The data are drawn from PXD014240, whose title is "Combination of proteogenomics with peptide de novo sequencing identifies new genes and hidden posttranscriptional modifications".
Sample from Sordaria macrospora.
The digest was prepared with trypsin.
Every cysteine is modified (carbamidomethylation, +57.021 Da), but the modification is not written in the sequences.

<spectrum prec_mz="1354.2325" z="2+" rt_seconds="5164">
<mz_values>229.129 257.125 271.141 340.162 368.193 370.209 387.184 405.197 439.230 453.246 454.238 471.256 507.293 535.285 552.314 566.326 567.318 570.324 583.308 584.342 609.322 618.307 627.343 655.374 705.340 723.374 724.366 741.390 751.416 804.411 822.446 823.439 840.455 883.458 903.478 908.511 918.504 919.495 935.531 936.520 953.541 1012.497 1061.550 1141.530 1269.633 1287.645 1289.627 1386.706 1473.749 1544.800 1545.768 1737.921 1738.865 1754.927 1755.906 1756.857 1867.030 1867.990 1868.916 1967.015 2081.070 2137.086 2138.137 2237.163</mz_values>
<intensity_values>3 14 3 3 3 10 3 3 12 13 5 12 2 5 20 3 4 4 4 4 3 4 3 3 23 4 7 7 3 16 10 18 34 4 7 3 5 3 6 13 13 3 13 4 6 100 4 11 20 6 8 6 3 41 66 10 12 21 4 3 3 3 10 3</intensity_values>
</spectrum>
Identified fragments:
229.13  a3
257.13  b3
271.14  internal VGN
370.21  b4
387.18  y3-H2O
405.20  y3
453.25  b5-H2O
471.26  b5
552.31  b6-H2O
570.32  b6
583.31  internal PEGTVV
618.31  y5
627.34  b7
705.34  y6
723.37  b8-H2O
724.37  b8-NH3
741.39  b8
804.41  y7
822.45  b9-H2O
823.44  b9-NH3
840.46  b9
903.48  y8
935.53  b10-H2O
936.52  b10-NH3
953.54  b10
1061.55  y10
1269.63  y12-H2O
1287.65  y12
1386.71  y13
1473.75  y14
1754.93  y17
1867.99  y18
2138.14  y21
Matches:
1) NAALTVGNVLPLASVPEGTVVSNVEEK - high, 99%
Modifications: none | Elemental formula: C118H199N31O41 | Precursor mass error: +2.4 ppm | Intensity explained: 70% | Bond coverage: 17 of 26 | Protein match: 60S ribosomal protein L2 (SMACR_08848, A0A8S8ZX45) | Position in protein: 93-119 | Protein's organism: Sordaria macrospora | Residues the ladder does not order: N1-A3, P11-A13, P16-E17, G18-T19, N23-V24, E25-K27